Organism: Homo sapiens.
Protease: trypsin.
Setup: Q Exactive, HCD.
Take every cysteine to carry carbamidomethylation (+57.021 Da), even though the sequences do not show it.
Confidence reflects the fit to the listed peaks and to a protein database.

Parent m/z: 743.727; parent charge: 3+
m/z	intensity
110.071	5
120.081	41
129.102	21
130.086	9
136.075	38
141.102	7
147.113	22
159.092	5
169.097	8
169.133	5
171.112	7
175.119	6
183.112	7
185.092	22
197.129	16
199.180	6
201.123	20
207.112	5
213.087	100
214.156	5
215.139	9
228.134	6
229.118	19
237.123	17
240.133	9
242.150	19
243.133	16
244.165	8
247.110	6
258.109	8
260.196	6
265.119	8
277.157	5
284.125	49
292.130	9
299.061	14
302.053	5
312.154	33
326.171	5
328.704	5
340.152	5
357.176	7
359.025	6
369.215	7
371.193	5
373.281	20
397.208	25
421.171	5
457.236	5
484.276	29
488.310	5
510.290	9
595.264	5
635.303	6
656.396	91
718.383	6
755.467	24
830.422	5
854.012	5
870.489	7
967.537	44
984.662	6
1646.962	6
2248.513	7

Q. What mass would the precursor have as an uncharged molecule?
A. Applying (m/z − 1.00728) × 3 yields 2228.159 Da.

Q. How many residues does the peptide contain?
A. Peptide length = 21 residues.

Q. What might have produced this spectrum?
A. GAIETYQEVASLPDVPADLLK
Conf.: 99%

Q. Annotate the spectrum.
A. 129.102: y1-18 | 130.086: y1-17 | 136.075: Y immonium | 147.113: y1 | 214.156: a3 | 242.150: b3 | 260.196: y2 | 284.125: internal PAD | 312.154: internal PDV | 326.171: internal LPD | 328.704: y6^2+ | 357.176: internal QEV | 369.215: internal ASLP | 371.193: b4 | 373.281: y3 | 397.208: internal PADL | 421.171: internal YQE | 484.276: y9^2+ | 488.310: y4 | 510.290: internal PADLL | 635.303: b6 | 656.396: y6 | 755.467: y7 | 870.489: y8 | 967.537: y9

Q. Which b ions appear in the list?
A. b3, b4 and b6.

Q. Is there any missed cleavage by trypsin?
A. Zero.

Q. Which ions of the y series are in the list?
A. y1, y2, y3, y4, y6, y7, y8 and y9.

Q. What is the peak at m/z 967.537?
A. It is y9 at m/z 967.537: the last 9 residues (PDVPADLLK), charge 1+.